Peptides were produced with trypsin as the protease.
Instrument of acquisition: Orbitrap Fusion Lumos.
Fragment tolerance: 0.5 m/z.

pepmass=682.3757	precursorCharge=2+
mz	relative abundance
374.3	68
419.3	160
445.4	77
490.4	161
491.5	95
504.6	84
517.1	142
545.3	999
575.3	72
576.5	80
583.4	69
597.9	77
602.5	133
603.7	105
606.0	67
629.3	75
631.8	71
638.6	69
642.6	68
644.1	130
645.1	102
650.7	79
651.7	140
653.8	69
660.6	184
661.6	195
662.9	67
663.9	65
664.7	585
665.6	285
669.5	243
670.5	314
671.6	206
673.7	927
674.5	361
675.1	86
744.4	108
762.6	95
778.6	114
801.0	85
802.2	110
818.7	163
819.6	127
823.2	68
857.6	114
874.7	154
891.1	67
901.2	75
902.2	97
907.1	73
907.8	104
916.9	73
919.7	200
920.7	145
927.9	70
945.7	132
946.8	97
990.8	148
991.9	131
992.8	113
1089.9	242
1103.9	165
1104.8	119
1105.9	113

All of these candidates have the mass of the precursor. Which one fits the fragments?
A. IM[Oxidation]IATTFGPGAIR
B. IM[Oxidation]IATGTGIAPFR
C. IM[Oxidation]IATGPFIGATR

(B)

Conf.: 0.99
What each peak is:
ion	m/z
b3	374.3
y3	419.3
b4	445.4
y4	490.4
y5 or b6	603.7
y6-H2O	642.6
y6	660.6
p-H2O++	673.7
y8	818.7
b9	874.7
y9	919.7
y9 13C	920.7
b10-H2O	927.9
b10	945.7
b10 13C	946.8
y10	990.8
y11	1103.9
y11 13C	1104.8